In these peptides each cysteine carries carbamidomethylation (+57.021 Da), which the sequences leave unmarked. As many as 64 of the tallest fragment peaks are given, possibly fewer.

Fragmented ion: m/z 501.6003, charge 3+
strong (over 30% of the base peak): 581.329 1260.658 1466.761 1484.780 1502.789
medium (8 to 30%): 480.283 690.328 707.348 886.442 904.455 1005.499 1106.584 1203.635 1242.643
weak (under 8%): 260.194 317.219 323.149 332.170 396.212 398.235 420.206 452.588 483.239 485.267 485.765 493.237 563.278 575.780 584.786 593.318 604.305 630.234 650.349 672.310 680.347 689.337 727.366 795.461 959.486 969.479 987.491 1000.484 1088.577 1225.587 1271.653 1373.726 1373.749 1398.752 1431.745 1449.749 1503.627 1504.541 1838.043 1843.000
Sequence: ELGPHSSK(+86.04)TYGIK, probability 90%
Mods: hydroxyisobutyrylation on K8
Monoisotopic mass: 1501.7777 Da
Share of listed intensity explained: 61%
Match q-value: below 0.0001
Source protein: Calpain-1 catalytic subunit (Capn1, O35350)
Species: Mus musculus
Measured neutral mass: 1501.779 Da
Peak identities: 260.194 [y2]; 317.219 [y3]; 398.235 [y6 2+]; 480.283 [y4]; 485.267 [y8 2+]; 581.329 [y5]; 584.786 [b10-H2O 2+]; 593.318 [y10-H2O 2+]; 690.328 [b7-H2O]; 795.461 [y6]; 904.455 [b8-H2O]; 1005.499 [b9-H2O]; 1088.577 [y9-H2O]; 1106.584 [y9]; 1203.635 [y10]; 1225.587 [b11-H2O]; 1242.643 [y11-H2O]; 1260.658 [y11]; 1373.749 [y12]; 1502.789 [prec]

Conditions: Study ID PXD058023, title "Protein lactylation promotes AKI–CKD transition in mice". The sample was obtained from Mus musculus. Kidney tissue ground in liquid nitrogen and lysed in 8 M urea with deacetylase inhibitors (NAM, TSA). Proteins reduced with DTT, alkylated with iodoacetamide and digested with trypsin. Lactyl-lysine peptides enriched, analysed by LC-MS/MS on a timsTOF Pro. Experimental condition: material: kidney. The digest was prepared with trypsin. The spectra were recorded on timsTOF Pro. The peak lists were processed by MaxQuant, which moves fragments of known charge to their 1+ m/z.